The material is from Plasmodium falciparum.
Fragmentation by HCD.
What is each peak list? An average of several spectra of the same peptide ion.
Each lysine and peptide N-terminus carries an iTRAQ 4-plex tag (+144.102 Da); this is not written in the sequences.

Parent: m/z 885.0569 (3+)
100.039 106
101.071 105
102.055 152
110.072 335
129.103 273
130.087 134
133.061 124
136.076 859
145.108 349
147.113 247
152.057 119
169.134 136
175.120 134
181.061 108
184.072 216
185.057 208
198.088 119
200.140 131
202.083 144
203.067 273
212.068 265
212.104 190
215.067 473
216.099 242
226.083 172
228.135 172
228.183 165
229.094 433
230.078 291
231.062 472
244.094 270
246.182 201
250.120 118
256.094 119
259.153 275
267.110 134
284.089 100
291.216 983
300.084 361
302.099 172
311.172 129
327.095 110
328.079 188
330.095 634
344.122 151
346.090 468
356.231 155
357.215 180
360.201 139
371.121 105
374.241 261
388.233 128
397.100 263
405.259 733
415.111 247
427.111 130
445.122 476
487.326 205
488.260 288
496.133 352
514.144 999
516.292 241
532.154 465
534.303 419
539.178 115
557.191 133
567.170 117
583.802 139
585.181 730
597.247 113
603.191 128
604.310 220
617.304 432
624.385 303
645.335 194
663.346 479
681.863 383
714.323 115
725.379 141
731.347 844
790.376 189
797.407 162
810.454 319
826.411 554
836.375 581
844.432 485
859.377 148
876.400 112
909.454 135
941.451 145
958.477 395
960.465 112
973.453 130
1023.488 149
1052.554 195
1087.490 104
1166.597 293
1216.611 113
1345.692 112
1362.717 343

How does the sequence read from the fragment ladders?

Precursor neutral mass is 2652.149 Da (m/z 885.0569, charge state 3+).

Take water plus a proton (19.018) as the start and read the y series from the C-terminus:
y1 291.216: +272.198 = K(+144.10)
y2 405.259: +114.043 = N
y3 534.303: +129.044 = E
y4 663.346: +129.043 = E
y5 826.411: +163.065 = Y
y6 973.453: +147.042 = M(+15.99)
y7 1087.490: +114.037 = N
Taking the last y ion from MH+ leaves 1565.67 = a gap (residues unknown)

Stepping through the b ions from the N-terminus, beginning from a proton (1.007):
b1 259.153: +258.146 = N with the terminal +144.10
b2 360.201: +101.048 = T
b3 488.260: +128.059 = Q
b4 617.304: +129.044 = E
b5 731.347: +114.043 = N
b6 844.432: +113.085 = L/I
b7 958.477: +114.045 = N

Given the precursor mass, the b ion at 958.477 and the y ion at 1087.490 break bonds that are 608.20 apart: a gap (residues unknown)

Together the steps give NTQENLN[gap 608.20]NM(ox)YEENK, with each open stretch written as its mass. Mass does not tell L from I, so L stands for either.

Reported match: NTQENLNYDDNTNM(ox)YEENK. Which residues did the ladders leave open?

608.20 = YDDNT (calculated 608.208)
Whole peptide: calculated 2652.149 Da, measured 2652.149.

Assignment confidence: confident, 99%
Fragment matches:
291.216: y1 +K
405.259: y2 +N
534.303: y3 +E
663.346: y4 +E
826.411: y5 +Y
973.453: y6 +M(ox)
1087.490: y7 +N
259.153: b1 +N
360.201: b2 +T
488.260: b3 +Q
617.304: b4 +E
731.347: b5 +N
844.432: b6 +L
958.477: b7 +N
388.233: y2-NH3
516.292: y3-H2O
645.335: y4-H2O
909.454: y6-CH4SO
1023.488: y7-CH4SO
714.323: b5-NH3
941.451: b7-NH3
101.071: immonium Q
102.055: immonium E
136.076: immonium Y
145.108: whole tag